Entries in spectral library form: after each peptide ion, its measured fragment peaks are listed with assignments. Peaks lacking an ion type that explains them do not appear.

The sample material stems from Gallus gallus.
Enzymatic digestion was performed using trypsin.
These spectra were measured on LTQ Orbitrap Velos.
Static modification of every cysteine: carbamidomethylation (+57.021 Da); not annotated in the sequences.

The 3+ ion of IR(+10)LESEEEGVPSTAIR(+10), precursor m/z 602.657
102.055 <131> [imm E]
185.128 <54> [y_1]
470.298 <44> [y_4]
557.330 <88> [y_5]
654.382 <999> [y_6]
738.404 <57> [b_6]
810.476 <32> [y_8]
849.441 <43> [b_7-18]
867.447 <93> [b_7]
996.487 <33> [b_8]
1053.510 <440> [b_9]
1124.583 <93> [a_10]
1152.579 <123> [b_10]
Posterior probability: 0.99

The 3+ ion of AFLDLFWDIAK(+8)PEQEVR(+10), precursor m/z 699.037
101.071 <84> [imm Q]
102.055 <161> [imm E]
120.081 <999> [imm F]
159.092 <77> [imm W]
185.128 <49> [y_1]
191.118 <490> [a_2]
201.124 <80> [int(LD-28)]
219.113 <366> [b_2]
229.118 <120> [int(LD)]
262.151 <99> [y_4-18^2]
284.196 <81> [y_2]
342.203 <47> [int(LDL)]
376.187 <108> [int(FLD)]
447.225 <48> [b_4]
449.180 <78> [int(FWD)]
544.313 <58> [y_9^2]
601.831 <91> [y_10^2]
694.869 <167> [y_11^2]
767.393 <352> [y_6]
824.950 <102> [y_13^2]
882.465 <208> [y_14^2]
903.485 <70> [y_7]
974.534 <140> [y_8]
1087.617 <59> [y_9]
1202.666 <101> [y_10]
1535.793 <440> [y_12]
1876.990 <432> [y_15]
Posterior probability: 0.99